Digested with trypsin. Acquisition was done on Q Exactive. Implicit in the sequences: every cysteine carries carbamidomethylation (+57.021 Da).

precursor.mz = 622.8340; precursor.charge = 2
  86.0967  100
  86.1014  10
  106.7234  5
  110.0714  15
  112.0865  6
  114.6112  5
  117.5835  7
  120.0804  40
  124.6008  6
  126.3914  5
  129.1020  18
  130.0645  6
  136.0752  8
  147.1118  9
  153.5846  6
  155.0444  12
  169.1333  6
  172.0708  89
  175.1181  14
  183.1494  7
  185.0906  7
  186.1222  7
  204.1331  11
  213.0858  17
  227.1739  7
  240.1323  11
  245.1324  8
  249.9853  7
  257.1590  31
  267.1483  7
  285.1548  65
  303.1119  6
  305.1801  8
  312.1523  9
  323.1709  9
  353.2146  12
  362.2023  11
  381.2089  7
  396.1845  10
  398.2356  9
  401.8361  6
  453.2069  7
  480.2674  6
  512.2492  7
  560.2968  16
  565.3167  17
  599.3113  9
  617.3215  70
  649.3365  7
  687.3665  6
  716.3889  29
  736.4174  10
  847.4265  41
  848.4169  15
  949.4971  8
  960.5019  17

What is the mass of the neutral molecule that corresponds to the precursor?
Neutral mass: 1243.653 Da; formula: (m/z − 1.00728) × 2.

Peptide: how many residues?
Peptide length = 13 residues.

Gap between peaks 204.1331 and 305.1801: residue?
gap=101.0470; residue=threonine (T); residue mass=101.0477

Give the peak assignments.
147.1118: y1 +K, 204.1331: y2 +G, 305.1801: y3 +T, 362.2023: y4 +G, 560.2968: y6 +PT, 617.3215: y7 +G, 716.3889: y8 +V, 847.4265: y9 +M, 960.5019: y10 +L, 172.0708: b2 +GN, 285.1548: b3 +I, 398.2356: b4 +L, 129.1020: y1-H2O, 186.1222: y2-H2O, 599.3113: y7-H2O, 155.0444: b2-NH3, 381.2089: b4-NH3, 512.2492: b5-NH3, 257.1590: a3, 227.1739: int. IL, 245.1324: int. LM, 86.0967: immonium L/I

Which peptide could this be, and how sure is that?
GNILMVGPTGTGK
Estimated probability: 99%